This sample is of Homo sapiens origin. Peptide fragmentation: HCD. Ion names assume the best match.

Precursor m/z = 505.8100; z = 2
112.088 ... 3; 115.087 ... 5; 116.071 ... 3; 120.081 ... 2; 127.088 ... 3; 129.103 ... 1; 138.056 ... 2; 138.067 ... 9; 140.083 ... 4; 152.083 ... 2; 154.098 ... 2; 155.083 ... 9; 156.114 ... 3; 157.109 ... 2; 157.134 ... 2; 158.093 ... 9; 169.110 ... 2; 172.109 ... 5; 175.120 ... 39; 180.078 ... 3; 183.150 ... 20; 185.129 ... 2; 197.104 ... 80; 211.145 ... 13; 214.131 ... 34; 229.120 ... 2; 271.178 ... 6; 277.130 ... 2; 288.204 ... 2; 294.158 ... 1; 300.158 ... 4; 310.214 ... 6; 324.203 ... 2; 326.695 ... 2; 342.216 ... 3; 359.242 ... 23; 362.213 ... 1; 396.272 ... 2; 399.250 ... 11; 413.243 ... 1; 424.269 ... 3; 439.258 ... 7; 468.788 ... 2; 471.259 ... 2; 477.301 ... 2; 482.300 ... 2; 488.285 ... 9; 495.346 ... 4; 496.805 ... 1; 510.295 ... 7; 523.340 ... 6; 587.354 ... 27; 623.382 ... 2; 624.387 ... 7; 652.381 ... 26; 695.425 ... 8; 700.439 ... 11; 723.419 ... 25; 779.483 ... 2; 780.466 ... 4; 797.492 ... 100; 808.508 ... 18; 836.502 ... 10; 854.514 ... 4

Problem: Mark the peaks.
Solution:
ion	m/z
y1+ +R	175.12
y2+ +L	288.20
y3+ +A	359.24
y4+ +E	488.29
y5+ +V	587.35
y6+ +I	700.44
y7+ +P	797.49
y7++	399.25
y8++ +R	477.30
b2+ +GR	214.13
b4+ +PI	424.27
b5+ +V	523.34
b6+ +E	652.38
b6++	326.70
b7+ +A	723.42
b7++	362.21
b8+ +L	836.50
y1-H2O+	157.11
y1-NH3+	158.09
y2-NH3+	271.18
y3-NH3+	342.22
y4-NH3+	471.26
y7-H2O+	779.48
y7-NH3+	780.47
y8-NH3++	468.79
b2-NH3+	197.10
b3-NH3+	294.16
a4+	396.27
a5+	495.35
a6+	624.39
a7+	695.43
a8+	808.51
precursor-H2O++	496.81
int. AL-CO	157.13
int. PI-CO	183.15
int. AL	185.13
int. PI	211.15
int. VE	229.12
int. VEA	300.16
int. PIV	310.21
int. IVEA	413.24
int. PIVE	439.26
int. PIVEA	510.30
int. PIVEAL	623.38
R-NH3 immonium	112.09

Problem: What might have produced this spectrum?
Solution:
- GRPIVEALR (confidence 0.99)

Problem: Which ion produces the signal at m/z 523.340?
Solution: mz=523.340; ion=b5+; description=the first 5 residues (GRPIV), charge 1+

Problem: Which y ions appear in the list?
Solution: y1, y2, y3, y4, y5, y6, y7 and y8.